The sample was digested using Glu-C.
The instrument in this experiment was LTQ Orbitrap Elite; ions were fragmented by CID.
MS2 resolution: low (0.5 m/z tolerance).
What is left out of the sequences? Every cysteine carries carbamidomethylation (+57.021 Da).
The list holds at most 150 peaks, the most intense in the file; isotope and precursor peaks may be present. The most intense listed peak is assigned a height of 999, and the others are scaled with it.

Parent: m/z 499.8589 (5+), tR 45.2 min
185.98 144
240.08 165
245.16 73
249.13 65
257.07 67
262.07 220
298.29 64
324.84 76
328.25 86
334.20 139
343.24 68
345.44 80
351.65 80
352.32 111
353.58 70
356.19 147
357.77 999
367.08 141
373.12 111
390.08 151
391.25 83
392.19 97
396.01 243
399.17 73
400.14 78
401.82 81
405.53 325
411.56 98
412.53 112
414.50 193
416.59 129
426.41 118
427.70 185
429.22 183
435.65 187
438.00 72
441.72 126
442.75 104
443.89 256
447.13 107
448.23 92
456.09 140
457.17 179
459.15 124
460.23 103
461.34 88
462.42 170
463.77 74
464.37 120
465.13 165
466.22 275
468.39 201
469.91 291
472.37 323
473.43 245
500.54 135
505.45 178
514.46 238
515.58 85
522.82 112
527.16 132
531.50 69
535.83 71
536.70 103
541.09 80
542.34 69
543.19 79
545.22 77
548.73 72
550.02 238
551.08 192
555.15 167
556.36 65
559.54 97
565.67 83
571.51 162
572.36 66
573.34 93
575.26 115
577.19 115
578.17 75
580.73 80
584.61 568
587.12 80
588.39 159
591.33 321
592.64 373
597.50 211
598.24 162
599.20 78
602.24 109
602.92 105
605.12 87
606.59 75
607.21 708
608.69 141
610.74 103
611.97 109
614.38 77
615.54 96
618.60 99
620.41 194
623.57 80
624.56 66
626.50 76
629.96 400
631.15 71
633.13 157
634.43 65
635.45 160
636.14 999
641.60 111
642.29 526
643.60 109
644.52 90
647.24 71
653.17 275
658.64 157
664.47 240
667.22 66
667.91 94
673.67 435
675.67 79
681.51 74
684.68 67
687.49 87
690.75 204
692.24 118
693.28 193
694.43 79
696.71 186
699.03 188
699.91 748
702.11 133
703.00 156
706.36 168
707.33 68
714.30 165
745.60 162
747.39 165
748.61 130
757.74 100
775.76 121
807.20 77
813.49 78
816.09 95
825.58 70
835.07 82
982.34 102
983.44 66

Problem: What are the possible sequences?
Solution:
  AGKVTGKGKTAVDDGKFEDLSEKD, probability 0.99

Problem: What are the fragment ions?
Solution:
b3 257.07
y2 262.07
b4 356.19
b13^3 405.53
b5 457.17
b12^2 550.02
y10^2 584.61
y5 591.33
b13^2 607.21
b7 642.29
b20^3 673.67
y6 706.36
y6 iso1 707.33
y8 982.34
y8 iso1 983.44

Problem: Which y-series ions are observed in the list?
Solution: y2, y5, y6, y8 and y10.

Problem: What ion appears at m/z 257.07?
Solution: Ion b3 is the peak at m/z 257.07: the first 3 residues (AGK), charge 1+.